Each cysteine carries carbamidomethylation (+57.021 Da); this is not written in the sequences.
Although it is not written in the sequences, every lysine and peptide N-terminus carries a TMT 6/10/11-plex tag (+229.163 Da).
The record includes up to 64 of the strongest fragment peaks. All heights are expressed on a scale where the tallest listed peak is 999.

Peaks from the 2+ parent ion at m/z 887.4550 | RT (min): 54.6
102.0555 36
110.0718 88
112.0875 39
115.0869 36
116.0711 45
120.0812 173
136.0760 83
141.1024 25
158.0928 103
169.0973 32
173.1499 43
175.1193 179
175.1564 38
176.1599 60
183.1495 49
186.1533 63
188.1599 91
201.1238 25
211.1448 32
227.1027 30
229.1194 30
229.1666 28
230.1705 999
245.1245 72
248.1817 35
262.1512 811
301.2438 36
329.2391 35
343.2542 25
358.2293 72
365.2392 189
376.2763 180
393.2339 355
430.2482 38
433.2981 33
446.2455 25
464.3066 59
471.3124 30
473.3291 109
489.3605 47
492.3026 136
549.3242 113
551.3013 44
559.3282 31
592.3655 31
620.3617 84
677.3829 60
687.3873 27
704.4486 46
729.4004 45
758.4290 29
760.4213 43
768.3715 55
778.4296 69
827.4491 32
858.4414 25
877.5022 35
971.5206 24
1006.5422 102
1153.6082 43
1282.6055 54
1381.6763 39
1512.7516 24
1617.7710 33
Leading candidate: YVGAGTVEFIMDSR [99%]
Calculated monoisotopic mass: 1772.8970 Da
From protein: Methylcrotonoyl-CoA carboxylase subunit alpha, mitochondrial (Mccc1, Q99MR8)
Residues: 311-324
Taxon: Mus musculus
Neutral mass: 1772.895 Da
Residues the ladder does not order: I10-D12
Assignments: y1 (175.1193), y2 (262.1512), y6 (768.3715), y12 (1282.6055), y13 (1381.6763), b1 (393.2339), b2 (492.3026), b3 (549.3242), b4 (620.3617), b5 (677.3829), b6 (778.4296), b7 (877.5022), b8 (1006.5422), b9 (1153.6082), b12 (1512.7516), y1-NH3 (158.0928), y2-NH3 (245.1245), b6-H2O (760.4213), a1 (365.2392), a2 (464.3066), a4 (592.3655), int(TV) (201.1238), int(VE) (229.1194), immonium E (102.0555), immonium R-NH3 (112.0875), immonium F (120.0812), immonium Y (136.0760), cleaved tag (230.1705)

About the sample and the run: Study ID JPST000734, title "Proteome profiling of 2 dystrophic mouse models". Source species: Mus musculus. Sample details: strain: C57BL/6 background; material: tibialis anterior muscle; health: mixed: healthy and Duchenne muscular dystrophy models; multiplexed genotypes: wild type, mdx, mdx52 (3 mice each); fraction: IEF fraction 37. Proteolytic enzyme: trypsin. Instrument: Q Exactive, HCD.